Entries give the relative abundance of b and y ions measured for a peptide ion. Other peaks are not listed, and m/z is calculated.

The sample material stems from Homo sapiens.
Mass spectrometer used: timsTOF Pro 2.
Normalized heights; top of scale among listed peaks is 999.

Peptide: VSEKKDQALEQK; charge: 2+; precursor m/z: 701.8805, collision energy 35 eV
444.245 658 b4
687.367 999 b6
959.516 188 y8
1128.589 444 b10
1256.648 350 b11
1303.685 521 y11

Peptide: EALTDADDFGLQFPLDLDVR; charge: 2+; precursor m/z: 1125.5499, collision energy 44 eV
274.187 609 y2
314.171 105 b3
389.214 514 y3
415.219 523 b4
502.298 619 y4
530.246 409 b5
601.283 190 b6
617.325 285 y5
716.310 428 b7
730.409 523 y6
827.462 999 y7
831.337 438 b8
974.531 818 y8
978.405 219 b9
1035.427 95 b10
1102.589 628 y9
1148.511 333 b11
1215.673 105 y10
1272.695 542 y11
1276.569 333 b12
1423.638 276 b13
1633.774 400 b15
1649.817 571 y14

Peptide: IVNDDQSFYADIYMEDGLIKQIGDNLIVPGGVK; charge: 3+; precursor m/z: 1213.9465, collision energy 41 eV
457.277 615 y5
669.429 333 y7
685.315 295 b6
772.347 602 b7
1478.262 999 y27++
1544.690 602 b13

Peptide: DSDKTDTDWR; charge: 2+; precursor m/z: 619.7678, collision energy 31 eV
361.198 663 y2
476.225 236 y3
547.236 288 b5
577.273 92 y4
662.263 567 b6
692.300 593 y5
763.310 205 b7
793.348 999 y6
878.337 755 b8
921.442 113 y7
1036.469 192 y8

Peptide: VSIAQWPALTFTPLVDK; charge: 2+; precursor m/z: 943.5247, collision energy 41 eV
300.192 639 b3
361.208 773 y3
371.229 733 b4
499.287 599 b5
571.345 999 y5
672.393 373 y6
685.367 759 b6
819.461 480 y7
853.457 453 b8
920.509 293 y8
966.541 693 b9
1033.593 506 y9
1067.588 533 b10
1104.630 693 y10
1201.683 733 y11
1315.704 146 b12
1387.762 373 y12
1515.821 533 y13

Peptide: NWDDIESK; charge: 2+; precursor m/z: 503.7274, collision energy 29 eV
234.145 117 y2
301.130 51 b2
363.187 131 y3
476.271 197 y4
531.183 83 b4
591.298 362 y5
706.325 999 y6
773.310 91 b6
860.342 81 b7
892.405 174 y7

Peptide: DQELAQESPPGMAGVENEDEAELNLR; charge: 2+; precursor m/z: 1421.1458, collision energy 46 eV
515.330 313 y4
557.257 865 b5
715.410 343 y6
814.358 418 b7
901.390 313 b8
959.479 358 y8
998.443 745 b9
1202.565 999 y10
1331.607 597 y11
1354.594 313 b13

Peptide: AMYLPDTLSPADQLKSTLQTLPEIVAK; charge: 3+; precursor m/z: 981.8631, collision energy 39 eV
366.148 999 b3
479.232 825 b4
656.398 290 y6
870.529 430 y8
905.444 511 b8
976.557 662 y18++
992.476 116 b9
1020.073 523 y19++
1037.530 616 b19++
1111.672 616 y10
1127.139 604 y21++
1184.652 523 y22++
1233.178 604 y23++
1289.721 349 y24++

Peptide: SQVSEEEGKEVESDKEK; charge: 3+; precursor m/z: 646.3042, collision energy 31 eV
216.098 220 b2
315.166 156 b3
404.250 111 y3
601.780 186 b11++
606.309 168 y5
639.315 217 y11++
660.284 138 b6
703.836 104 y12++
735.352 106 y6
768.357 127 y13++
811.873 775 y14++
834.420 170 y7
861.407 999 y15++
963.463 23 y8
1148.579 150 y10
1202.554 82 b11

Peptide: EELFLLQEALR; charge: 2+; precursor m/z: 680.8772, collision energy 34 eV
259.092 374 b2
372.177 427 b3
488.283 99 y4
519.245 175 b4
616.341 633 y5
632.329 404 b5
729.425 778 y6
745.413 450 b6
842.509 999 y7
873.472 290 b7
989.578 427 y8
1102.662 625 y9
1231.704 381 y10

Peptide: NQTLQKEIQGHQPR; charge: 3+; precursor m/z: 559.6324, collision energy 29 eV
243.109 155 b2
269.148 562 y4++
272.172 269 y2
344.156 60 b3
400.230 341 y3
421.722 796 b7++
537.289 449 y4
585.299 395 b5
594.311 473 y5
610.828 371 y10++
667.370 221 y11++
717.894 999 y12++
722.369 311 y6
835.453 287 y7
842.437 251 b7
955.521 60 b8
964.496 203 y8

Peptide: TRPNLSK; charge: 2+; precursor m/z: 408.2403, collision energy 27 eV
469.252 999 b4
558.325 420 y5
582.336 531 b5
669.368 706 b6
714.426 460 y6